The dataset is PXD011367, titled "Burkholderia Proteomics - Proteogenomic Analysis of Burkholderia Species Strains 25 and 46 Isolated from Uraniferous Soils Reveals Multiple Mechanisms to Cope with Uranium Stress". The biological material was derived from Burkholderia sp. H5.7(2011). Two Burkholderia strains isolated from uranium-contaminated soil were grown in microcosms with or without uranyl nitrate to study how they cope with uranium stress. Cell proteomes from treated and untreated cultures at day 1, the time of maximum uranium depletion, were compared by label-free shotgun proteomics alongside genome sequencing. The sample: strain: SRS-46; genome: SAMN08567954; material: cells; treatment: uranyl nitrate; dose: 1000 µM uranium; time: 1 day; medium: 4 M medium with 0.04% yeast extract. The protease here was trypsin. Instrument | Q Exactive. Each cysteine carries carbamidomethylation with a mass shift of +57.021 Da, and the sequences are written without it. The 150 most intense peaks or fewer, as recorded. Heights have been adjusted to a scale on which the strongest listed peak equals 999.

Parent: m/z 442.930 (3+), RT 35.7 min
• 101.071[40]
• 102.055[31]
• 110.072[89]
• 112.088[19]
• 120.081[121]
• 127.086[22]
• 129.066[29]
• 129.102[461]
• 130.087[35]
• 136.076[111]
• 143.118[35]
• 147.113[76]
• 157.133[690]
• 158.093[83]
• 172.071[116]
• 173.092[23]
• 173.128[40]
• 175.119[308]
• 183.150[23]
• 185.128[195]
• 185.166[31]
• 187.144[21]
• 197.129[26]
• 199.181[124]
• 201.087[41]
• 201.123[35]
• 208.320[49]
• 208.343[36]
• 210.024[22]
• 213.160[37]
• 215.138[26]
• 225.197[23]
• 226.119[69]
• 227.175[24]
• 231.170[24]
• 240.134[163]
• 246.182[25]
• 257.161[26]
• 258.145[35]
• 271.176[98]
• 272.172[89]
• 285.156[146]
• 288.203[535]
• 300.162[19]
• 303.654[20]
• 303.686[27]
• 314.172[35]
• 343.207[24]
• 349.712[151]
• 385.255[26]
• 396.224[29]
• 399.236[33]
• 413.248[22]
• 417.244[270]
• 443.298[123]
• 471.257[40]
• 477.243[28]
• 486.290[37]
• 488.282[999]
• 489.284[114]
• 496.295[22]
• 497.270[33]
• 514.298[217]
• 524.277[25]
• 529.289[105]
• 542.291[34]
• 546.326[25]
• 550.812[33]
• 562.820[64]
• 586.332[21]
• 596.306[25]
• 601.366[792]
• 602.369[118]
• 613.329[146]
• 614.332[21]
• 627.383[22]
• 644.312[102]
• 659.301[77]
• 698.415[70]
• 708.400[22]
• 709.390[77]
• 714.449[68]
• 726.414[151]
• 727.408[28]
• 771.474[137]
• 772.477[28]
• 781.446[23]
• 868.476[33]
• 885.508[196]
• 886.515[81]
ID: AIEKNGLIAELR, 0.99
Elemental formula: C58H103N17O18; Theoretical neutral mass: 1325.7667 Da; Backbone bonds with an ion: 10 of 11; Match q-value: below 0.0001; Source protein: 30S ribosomal protein S21 (rpsU, Q8VRF1); Position in protein: 22-33; Measured neutral mass: 1325.768 Da; Stretches of unproven order: A1-I2
Ion assignments: imm E 102.055 | imm R-NH3 112.088 | a2 157.133 | y1-NH3 158.093 | NG internal 172.071 | AE-CO internal 173.092 | y1 175.119 | b2 185.128 | LI-CO internal 199.181 | AE internal 201.087 | LI internal 227.175 | EK-H2O internal 240.134 | EK internal 258.145 | y2-NH3 271.176 | NGL internal 285.156 | y2 288.203 | b3 314.172 | y3-H2O 399.236 | KNGL internal 413.248 | y3 417.244 | y4-NH3 471.257 | y4 488.282 | y4 13C 489.284 | y10-H2O(2+) 562.820 | b6-NH3 596.306 | y5 601.366 | y5 13C 602.369 | b6 613.329 | b6 13C 614.332 | a7 698.415 | b7-H2O 708.400 | b7-NH3 709.390 | y6 714.449 | b7 726.414 | y7 771.474 | y7 13C 772.477 | y8 885.508 | y8 13C 886.515